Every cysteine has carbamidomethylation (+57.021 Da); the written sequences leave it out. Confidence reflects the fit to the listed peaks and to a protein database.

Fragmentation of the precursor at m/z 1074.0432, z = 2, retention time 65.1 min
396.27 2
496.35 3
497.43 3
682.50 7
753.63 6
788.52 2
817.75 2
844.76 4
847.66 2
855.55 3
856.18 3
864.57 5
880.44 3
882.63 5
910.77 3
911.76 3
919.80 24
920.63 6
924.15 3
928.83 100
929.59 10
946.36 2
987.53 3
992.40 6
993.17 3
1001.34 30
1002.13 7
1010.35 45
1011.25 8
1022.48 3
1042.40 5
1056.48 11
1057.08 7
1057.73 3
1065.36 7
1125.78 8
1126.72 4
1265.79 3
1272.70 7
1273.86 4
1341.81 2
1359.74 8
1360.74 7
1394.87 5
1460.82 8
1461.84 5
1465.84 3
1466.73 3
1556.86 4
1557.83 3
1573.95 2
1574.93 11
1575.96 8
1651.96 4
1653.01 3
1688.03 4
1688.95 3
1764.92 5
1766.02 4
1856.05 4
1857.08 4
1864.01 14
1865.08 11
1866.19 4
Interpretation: KYPALNTSFNEEAGEIVHK
Reliability: confident
Modifications: none
Theoretical neutral mass: 2146.0695 Da
Precursor mass error: +1.1 ppm
Cleavages seen: 14 of 18
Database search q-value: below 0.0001
Neutral mass: 2146.072 Da
Residues whose order the peaks leave open: P3-A4, N10-E11, G14-E15, H18-K19
Fragment matches:
- y4+, 496.35
- y6+, 682.50
- y7+, 753.63
- b7+, 788.52
- y15++, 844.76
- a8+, 847.66
- y8-H2O+, 864.57
- y8+, 882.63
- y17-H2O++, 919.80
- y17++, 928.83
- b18++ or y18-H2O++, 1001.34
- y18++, 1010.35
- y10+, 1125.78
- y10+ iso1, 1126.72
- b11+, 1265.79
- y11+, 1272.70
- y11+ iso1, 1273.86
- y12-H2O+, 1341.81
- y12+, 1359.74
- y12+ iso1, 1360.74
- b12+, 1394.87
- y13+, 1460.82
- y13+ iso1, 1461.84
- b13+, 1465.84
- b13+ iso1, 1466.73
- y14-H2O+, 1556.86
- y14+, 1574.93
- y14+ iso1, 1575.96
- b15+, 1651.96
- b15+ iso1, 1653.01
- y15+, 1688.03
- y15+ iso1, 1688.95
- b16+, 1764.92
- b16+ iso1, 1766.02
- y17+, 1856.05
- y17+ iso1, 1857.08
- b17+, 1864.01
- b17+ iso1, 1865.08

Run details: Species: Staphylococcus aureus subsp. aureus str. Newman. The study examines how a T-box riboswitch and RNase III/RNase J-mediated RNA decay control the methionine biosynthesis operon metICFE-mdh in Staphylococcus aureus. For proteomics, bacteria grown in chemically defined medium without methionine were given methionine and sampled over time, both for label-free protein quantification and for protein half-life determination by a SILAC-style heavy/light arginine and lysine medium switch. Sample conditions: strain: Newman; material: cells; medium: chemically defined medium without methionine; treatment: methionine addition after methionine deprivation; dose: 10 mM methionine; time: 60 min after methionine addition; method: Orbitrap Elite, label-free. Proteolysis: trypsin. MS/MS fragmentation: CID. The fragment scans are low resolution (about ±0.5 m/z).